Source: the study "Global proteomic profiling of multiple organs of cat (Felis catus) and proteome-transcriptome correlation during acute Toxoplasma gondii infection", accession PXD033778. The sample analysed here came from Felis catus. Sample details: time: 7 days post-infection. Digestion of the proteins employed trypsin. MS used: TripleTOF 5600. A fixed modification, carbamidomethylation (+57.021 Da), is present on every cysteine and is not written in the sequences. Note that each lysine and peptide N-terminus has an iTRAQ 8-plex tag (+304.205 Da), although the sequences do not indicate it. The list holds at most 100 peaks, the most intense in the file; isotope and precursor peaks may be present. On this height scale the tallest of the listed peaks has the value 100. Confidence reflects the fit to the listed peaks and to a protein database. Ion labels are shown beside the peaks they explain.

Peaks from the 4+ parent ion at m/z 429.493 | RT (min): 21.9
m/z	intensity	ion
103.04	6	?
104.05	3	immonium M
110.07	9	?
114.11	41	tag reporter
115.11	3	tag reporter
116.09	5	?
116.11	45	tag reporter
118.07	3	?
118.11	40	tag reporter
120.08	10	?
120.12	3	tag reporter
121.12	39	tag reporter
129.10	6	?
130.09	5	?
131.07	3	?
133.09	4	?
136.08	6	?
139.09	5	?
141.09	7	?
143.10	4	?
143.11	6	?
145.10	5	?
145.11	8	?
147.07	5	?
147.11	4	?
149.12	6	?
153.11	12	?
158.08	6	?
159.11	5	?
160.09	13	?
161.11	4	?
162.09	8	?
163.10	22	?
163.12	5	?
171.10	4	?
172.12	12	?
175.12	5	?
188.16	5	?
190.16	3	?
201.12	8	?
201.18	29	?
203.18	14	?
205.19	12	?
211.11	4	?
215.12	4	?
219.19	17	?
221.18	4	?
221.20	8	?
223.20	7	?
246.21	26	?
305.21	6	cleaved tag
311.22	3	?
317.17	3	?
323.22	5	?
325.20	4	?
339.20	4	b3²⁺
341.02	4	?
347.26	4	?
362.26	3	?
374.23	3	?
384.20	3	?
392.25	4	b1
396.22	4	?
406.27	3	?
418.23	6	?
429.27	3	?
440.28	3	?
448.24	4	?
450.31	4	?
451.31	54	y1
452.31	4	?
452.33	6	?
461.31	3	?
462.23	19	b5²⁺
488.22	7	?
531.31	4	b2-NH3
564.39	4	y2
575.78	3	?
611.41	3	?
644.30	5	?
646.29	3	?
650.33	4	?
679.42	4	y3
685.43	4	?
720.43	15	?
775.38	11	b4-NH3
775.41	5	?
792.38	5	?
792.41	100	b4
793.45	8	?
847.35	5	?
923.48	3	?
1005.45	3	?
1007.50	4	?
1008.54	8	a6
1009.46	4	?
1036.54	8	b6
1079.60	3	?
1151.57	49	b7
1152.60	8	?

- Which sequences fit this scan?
  SREDMIDIK
Estimated confidence: 0.99
Also possible: -

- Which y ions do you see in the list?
  y1, y2 and y3.